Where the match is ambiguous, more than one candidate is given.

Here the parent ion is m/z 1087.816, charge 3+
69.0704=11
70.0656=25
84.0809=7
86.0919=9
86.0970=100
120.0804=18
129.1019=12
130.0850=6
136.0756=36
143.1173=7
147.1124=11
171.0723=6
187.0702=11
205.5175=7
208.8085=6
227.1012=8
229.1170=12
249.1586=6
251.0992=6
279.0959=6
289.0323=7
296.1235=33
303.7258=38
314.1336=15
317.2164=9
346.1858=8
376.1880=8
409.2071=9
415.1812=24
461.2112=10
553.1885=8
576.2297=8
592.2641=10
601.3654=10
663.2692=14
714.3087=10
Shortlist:
- IDFTDPSEENQEPESIYIGLASYSDDNGR (strong)
PTMs: none | Calculated monoisotopic mass: 3260.4269 Da | Bonds covered: 7 of 28 | Protein match: DNA helicase IV (HelD) (R53137_KAKDMLNK_00975, A0ABM9MW83) | Taxon: Fructobacillus tropaeoli | Residues the ladder does not order: I1-D2, T4-D5, P6-Y23, N27-R29
Labelled peaks:
- 70.0656: imm. P
- 86.0970: imm. L/I
- 120.0804: imm. F
- 136.0756: imm. Y
- 227.1012: int. EP
- 229.1170: b2
- 296.1235: int. TDP-18
- 314.1336: int. TDP
- 346.1858: y3
- 376.1880: b3
- 461.2112: y4
- 576.2297: y5
- 592.2641: b5
- 663.2692: y6

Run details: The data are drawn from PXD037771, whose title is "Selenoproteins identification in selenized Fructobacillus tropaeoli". In terms of species, the sample is from Fructobacillus tropaeoli. Experimental condition: strain: CRL 2034; material: cell-free extract; medium: MRSf; time: 24 h growth; extract: size-exclusion chromatography selenium peak fraction, trypsin digest. Enzyme used for proteolysis: trypsin. Spectra were recorded on Q Exactive HF using HCD fragmentation.